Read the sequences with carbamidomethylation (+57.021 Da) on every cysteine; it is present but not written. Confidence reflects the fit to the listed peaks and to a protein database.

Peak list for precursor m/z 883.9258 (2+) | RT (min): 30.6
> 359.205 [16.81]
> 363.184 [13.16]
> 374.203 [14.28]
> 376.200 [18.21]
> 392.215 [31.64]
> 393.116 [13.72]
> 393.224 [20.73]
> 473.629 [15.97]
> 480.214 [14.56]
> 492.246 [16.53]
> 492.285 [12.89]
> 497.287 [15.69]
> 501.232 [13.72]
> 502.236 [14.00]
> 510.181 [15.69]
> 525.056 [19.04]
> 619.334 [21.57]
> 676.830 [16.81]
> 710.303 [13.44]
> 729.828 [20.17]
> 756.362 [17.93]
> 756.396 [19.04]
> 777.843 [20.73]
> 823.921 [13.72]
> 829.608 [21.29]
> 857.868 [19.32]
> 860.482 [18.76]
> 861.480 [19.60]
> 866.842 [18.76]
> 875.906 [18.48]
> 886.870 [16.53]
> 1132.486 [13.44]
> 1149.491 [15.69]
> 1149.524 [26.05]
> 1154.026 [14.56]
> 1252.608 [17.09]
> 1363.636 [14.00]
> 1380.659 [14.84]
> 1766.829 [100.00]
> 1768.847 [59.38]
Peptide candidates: {"GSLEQMM[Oxidation]NQLQVSGTK": 0.65, "GSLEQM[Oxidation]MNQLQVSGTK": 0.25}
These differ only in where the modification sits.
From protein: Translation initiation factor IF-2 (infB, Q57AA0)
Residues: 742-757
Protein's organism: Brucella abortus
Observed mass: 1765.837 Da
Fragment annotation (first sequence): parent = 1766.829, y4 = 392.215, y6 = 619.334, y8 isotope = 861.480, y8 = 860.482, y11 = 1252.608, y12 = 1380.659, y4-H2O = 374.203, y12-NH3 = 1363.636

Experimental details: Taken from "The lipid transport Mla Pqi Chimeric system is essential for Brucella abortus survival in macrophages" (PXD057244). The biological material was derived from Brucella abortus. Proteolysis was carried out with trypsin. Spectra were acquired on timsTOF Pro.